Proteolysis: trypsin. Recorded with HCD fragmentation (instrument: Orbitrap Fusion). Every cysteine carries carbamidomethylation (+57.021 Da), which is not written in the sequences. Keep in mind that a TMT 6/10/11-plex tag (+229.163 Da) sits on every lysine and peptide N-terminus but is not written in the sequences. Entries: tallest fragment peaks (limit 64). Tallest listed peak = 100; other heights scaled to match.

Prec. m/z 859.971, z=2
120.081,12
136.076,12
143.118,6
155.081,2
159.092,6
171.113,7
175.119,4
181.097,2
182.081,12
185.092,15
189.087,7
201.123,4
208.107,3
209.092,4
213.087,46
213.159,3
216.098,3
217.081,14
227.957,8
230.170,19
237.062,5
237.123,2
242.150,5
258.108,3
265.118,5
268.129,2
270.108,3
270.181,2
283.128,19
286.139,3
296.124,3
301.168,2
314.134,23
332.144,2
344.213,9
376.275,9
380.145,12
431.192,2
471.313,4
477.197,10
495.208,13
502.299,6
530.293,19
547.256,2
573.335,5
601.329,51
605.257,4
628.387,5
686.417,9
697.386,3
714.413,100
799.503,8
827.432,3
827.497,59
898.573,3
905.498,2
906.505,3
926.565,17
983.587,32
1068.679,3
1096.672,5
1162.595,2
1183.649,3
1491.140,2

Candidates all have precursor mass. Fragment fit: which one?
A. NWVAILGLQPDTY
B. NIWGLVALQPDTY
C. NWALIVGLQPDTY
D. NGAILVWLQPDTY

NWALIVGLQPDTY, option C. b and y ions that find a matching peak: 8 for A, 6 for B, 11 for C and 6 for D.

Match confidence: 99%
Fragment matches:
m/z 182.081: y1 +Y
m/z 283.128: y2 +T
m/z 495.208: y4 +PD
m/z 344.213: b1 +N
m/z 530.293: b2 +W
m/z 601.329: b3 +A
m/z 714.413: b4 +L
m/z 827.497: b5 +I
m/z 926.565: b6 +V
m/z 983.587: b7 +G
m/z 1096.672: b8 +L
m/z 265.118: y2-18
m/z 380.145: y3-18
m/z 477.197: y4-18
m/z 605.257: y5-18
m/z 697.386: b4-17
m/z 502.299: a2
m/z 573.335: a3
m/z 686.417: a4
m/z 799.503: a5
m/z 898.573: a6
m/z 1068.679: a8
m/z 143.118: int GL-28
m/z 171.113: int GL
m/z 185.092: int PD-28
m/z 189.087: int DT-28
m/z 213.087: int PD
m/z 213.159: int IV
m/z 217.081: int DT
m/z 242.150: int LQ
m/z 270.181: int IVG
m/z 296.124: int PDT-18
m/z 314.134: int PDT
m/z 136.076: immonium Y
m/z 159.092: immonium W
m/z 230.170: cleaved tag